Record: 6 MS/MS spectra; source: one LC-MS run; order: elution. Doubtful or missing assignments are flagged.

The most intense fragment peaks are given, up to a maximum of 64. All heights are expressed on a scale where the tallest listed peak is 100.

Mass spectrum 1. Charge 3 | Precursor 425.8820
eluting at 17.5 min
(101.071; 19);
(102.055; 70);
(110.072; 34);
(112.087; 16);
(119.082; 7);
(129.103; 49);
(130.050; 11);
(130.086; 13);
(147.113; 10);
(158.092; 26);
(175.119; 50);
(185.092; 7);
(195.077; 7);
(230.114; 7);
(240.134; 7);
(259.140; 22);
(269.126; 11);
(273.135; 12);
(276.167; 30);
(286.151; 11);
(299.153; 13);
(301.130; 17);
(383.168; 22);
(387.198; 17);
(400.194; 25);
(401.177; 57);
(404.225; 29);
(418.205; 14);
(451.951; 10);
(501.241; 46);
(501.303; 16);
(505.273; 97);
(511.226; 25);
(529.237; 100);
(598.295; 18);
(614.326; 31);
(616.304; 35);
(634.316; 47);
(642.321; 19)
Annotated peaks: y(1) 175.119, y(2) 276.167, y(3) 404.225, y(4) 505.273, y(5) 634.316, b(2) 286.151, b(3) 401.177, b(4) 529.237, b(5) 642.321, y(1)-NH3 158.092, y(2)-NH3 259.140, y(3)-NH3 387.198, y(5)-H2O 616.304, b(2)-NH3 269.126, b(3)-H2O 383.168, b(4)-H2O 511.226, a(1) 102.055, a(4) 501.241, a(5) 614.326, internal-TQ 230.114, internal-RDQ 400.194, imm Q 101.071, imm R-NH3 112.087
Shortlist:
  ERDQLETQTR (confidence 0.99)
PTMs: none; Formula: C50H86N18O21

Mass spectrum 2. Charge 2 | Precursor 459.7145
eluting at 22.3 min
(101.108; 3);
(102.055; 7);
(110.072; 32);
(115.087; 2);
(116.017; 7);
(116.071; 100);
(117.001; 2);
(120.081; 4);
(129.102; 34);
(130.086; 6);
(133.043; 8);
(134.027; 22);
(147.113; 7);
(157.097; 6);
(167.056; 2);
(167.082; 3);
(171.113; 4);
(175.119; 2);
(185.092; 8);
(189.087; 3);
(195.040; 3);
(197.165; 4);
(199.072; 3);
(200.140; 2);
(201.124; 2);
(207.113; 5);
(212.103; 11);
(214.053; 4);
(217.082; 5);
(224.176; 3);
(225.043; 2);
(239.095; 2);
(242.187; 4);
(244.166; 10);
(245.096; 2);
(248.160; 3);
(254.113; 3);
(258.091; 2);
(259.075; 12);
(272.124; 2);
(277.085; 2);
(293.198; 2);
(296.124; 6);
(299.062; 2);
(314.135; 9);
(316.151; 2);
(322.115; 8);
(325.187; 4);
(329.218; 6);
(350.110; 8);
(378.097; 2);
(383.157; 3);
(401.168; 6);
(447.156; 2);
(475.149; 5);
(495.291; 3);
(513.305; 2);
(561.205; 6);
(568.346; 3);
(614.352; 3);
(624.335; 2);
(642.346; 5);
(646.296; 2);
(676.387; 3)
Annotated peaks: nothing assigned
Shortlist: no peptide assigned

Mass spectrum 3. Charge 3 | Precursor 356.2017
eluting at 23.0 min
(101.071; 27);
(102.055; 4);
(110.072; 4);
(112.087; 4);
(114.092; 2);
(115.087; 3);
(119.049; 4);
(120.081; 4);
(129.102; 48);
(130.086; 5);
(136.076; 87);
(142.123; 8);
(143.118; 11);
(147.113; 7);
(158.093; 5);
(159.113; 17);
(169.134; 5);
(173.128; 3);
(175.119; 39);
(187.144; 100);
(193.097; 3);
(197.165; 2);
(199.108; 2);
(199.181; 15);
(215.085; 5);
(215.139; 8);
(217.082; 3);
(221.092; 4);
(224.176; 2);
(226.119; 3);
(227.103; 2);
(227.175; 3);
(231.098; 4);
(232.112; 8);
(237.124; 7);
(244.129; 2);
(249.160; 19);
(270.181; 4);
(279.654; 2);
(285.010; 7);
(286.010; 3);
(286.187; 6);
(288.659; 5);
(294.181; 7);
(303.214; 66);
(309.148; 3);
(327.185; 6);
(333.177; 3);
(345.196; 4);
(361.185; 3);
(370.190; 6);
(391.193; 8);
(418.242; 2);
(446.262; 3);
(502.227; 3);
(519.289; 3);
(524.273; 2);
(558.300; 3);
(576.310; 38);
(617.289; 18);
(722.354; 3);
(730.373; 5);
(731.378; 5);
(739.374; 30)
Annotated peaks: y(1) 147.113, y(3) 333.177, y(6) 739.374, y(6)^2 370.190, b(2) 215.139, y(1)-H2O 129.102, y(1)-NH3 130.086, y(6)-NH3 722.354, y(6)-H2O^2 361.185, a(2) 187.144, imm E 102.055, imm R-NH3 112.087, imm Y 136.076
Shortlist:
  TILSRYEGK (confidence 0.65)
  something else (confidence 0.35)

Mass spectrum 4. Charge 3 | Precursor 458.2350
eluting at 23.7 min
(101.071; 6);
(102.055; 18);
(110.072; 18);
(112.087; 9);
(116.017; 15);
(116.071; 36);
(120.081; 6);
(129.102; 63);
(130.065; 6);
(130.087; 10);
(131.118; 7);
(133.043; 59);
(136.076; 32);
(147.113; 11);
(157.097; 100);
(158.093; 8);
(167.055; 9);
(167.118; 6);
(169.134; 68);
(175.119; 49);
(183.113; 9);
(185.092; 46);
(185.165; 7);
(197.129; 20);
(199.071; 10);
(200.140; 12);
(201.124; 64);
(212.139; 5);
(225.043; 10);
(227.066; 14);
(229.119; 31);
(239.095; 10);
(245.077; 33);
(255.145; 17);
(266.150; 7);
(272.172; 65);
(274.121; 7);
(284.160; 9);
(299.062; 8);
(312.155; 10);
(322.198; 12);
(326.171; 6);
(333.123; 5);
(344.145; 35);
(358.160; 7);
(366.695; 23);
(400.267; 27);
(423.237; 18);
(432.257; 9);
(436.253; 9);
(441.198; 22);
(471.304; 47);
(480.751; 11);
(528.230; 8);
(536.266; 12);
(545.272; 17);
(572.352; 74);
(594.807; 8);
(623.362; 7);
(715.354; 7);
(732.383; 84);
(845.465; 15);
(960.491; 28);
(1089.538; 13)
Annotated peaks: y(1) 147.113, y(6) 732.383, y(6)^2 366.695, y(7) 845.465, y(7)^2 423.237, y(8) 960.491, y(8)^2 480.751, y(1)-H2O 129.102, y(1)-NH3 130.087, y(6)-NH3 715.354, b(5)-H2O^2 312.155, imm H 110.072
Shortlist:
  HM(ox)KDLDNDLKK (confidence 0.45)
  something else (confidence 0.55)

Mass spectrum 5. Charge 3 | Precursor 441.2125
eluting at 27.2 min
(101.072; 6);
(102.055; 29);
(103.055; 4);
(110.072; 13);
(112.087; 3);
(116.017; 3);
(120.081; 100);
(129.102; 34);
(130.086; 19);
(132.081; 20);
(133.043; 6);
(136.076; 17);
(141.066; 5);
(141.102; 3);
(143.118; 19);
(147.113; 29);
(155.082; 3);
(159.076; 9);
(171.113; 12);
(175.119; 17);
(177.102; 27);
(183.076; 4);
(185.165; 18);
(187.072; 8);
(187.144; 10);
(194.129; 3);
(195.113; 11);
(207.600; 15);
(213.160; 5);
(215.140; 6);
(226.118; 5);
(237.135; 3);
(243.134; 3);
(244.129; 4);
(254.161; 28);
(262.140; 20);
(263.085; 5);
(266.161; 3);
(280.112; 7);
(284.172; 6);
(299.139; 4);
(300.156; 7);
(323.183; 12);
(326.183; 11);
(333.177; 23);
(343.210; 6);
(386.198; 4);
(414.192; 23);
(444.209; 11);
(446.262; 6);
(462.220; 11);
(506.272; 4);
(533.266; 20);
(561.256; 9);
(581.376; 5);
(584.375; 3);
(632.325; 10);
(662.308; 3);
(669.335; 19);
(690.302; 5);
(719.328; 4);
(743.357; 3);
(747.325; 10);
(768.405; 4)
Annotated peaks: y(1) 147.113, y(2) 262.140, y(3) 333.177, y(4) 462.220, y(6) 632.325, b(2) 254.161, b(3) 414.192, b(3)^2 207.600, b(4) 561.256, b(5) 690.302, b(6) 747.325, y(1)-H2O 129.102, y(1)-NH3 130.086, y(2)-H2O 244.129, y(4)-H2O 444.209, y(7)-H2O 743.357, b(2)-NH3 237.135, a(3) 386.198, a(4) 533.266, a(5) 662.308, a(6) 719.328, internal-GL-CO 143.118, internal-EG-CO 159.076, internal-GL 171.113, internal-EG 187.072, internal-LE-CO 215.140, internal-LE 243.134, internal-EGL 300.156, imm E 102.055, imm R-NH3 112.087, imm F 120.081, imm C(cam) 133.043
Shortlist:
  RPC(cam)FEGLEADK (confidence 0.99)
PTMs: carbamidomethylation on C3; Formula: C56H88N16O19S

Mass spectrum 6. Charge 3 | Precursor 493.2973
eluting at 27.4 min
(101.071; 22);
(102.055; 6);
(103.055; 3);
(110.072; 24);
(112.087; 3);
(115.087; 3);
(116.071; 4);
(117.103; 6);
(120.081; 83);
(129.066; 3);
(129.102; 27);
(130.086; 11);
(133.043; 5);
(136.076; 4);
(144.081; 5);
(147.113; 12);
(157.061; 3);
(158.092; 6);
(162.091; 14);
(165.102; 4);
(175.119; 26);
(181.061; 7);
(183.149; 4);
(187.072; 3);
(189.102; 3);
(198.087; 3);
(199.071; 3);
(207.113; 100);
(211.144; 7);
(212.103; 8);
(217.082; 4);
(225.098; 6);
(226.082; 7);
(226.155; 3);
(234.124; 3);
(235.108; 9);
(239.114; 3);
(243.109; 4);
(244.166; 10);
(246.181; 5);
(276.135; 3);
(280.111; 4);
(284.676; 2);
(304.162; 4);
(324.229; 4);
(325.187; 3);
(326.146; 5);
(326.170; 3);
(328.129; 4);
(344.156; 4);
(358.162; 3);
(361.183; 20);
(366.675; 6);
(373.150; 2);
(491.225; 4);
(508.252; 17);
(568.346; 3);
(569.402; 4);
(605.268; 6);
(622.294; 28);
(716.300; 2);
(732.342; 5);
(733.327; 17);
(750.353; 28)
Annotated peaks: nothing assigned
Shortlist: none found

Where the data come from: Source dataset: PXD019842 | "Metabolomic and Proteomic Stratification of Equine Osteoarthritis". Source organism: Equus caballus. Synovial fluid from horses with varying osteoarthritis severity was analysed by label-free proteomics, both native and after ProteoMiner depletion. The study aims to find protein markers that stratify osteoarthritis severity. Recorded for this sample: material: synovial fluid; extract: native (no depletion). Protease for the digest: trypsin. Spectra from Q Exactive.